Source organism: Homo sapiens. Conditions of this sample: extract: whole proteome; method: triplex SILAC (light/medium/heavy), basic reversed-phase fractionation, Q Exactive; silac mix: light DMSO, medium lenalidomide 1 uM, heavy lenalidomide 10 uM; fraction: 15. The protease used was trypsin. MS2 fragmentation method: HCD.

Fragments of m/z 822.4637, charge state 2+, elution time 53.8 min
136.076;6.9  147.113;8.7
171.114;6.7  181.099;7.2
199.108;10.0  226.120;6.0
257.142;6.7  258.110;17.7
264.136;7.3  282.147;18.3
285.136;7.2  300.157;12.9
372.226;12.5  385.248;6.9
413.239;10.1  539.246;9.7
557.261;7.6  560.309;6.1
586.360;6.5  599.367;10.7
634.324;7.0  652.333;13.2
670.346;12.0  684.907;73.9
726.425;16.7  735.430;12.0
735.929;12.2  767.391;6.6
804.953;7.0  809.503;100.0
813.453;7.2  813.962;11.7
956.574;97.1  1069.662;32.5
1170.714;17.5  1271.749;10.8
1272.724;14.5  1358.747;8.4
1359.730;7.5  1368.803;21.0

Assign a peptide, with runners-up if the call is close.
{"SSTPTTIFPIRAPQK": 0.99}

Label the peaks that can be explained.
y1 147.113 | int. TP-CO 171.114 | int. TP-H2O 181.099 | int. TP 199.108 | int. PQ 226.120 | b3-H2O 258.110 | int. TPT-H2O 282.147 | int. TPT 300.157 | y3 372.226 | int. PTTI 413.239 | b6-H2O 557.261 | int. PTTIF 560.309 | y5 599.367 | b7-H2O 670.346 | y12^2 684.907 | y13-H2O^2 726.425 | y13^2 735.430 | y13^2 13C 735.929 | y7 809.503 | precursor-H2O^2 813.453 | precursor-H2O^2 13C 813.962 | y8 956.574 | y9 1069.662 | y10 1170.714 | y11 1271.749 | y12 1368.803